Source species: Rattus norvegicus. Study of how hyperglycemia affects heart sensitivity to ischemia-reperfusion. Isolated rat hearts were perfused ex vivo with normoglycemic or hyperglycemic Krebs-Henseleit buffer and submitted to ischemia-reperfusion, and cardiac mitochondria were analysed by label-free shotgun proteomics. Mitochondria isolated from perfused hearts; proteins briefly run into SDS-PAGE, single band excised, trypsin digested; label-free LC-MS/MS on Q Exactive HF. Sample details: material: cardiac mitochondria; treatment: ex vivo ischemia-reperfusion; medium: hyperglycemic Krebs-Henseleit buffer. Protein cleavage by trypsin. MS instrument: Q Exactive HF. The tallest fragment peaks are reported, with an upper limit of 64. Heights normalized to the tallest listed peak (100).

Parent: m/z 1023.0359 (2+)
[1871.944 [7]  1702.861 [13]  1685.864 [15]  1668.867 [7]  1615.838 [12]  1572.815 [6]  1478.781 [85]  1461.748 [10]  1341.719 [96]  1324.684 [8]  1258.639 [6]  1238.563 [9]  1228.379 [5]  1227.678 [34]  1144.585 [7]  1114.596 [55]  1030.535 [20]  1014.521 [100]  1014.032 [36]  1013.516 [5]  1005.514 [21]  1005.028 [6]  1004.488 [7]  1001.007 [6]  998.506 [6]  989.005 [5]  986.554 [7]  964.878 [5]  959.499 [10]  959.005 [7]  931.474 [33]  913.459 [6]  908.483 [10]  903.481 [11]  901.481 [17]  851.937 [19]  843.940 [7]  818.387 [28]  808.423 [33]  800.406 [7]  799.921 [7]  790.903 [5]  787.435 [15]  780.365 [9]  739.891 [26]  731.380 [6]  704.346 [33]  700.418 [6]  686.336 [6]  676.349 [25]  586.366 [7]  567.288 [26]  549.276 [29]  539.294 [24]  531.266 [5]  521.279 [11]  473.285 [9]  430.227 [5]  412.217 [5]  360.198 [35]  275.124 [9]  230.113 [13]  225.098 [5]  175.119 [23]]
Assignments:
ion	m/z
y1	175.119
y3	360.198
y4	473.285
y5	586.366
y7	787.435
y8	901.481
y10	1114.596
y11	1227.678
y12	1341.719
y13	1478.781
y13(2+)	739.891
y14	1615.838
y14(2+)	808.423
y15	1702.861
y15(2+)	851.937
y16(2+)	908.483
y17(2+)	959.005
b3	230.113
b5	430.227
b6	567.288
b7	704.346
b8	818.387
b9	931.474
b10	1030.535
b11	1144.585
b12	1258.639
b16	1685.864
y9-NH3	998.506
y12-NH3	1324.684
y13-NH3	1461.748
y13-NH3(2+)	731.380
b5-H2O	412.217
b6-H2O	549.276
b7-H2O	686.336
b9-H2O	913.459
b10-NH3	1013.516
a6	539.294
a7	676.349
a9	903.481
parent-H2O(2+)	1014.032
parent-NH3(2+)	1014.521
int SH	225.098
int HH	275.124
y17(2+) iso1	959.499
ID: GATLSHHNIVNNSNLIGQR, very strong, 99%
Matched intensity: 87%
Cleavages seen: 15 of 18
Neutral mass: 2044.057 Da
Order not shown by the fragments: G1-A2, S13-N14, G17-Q18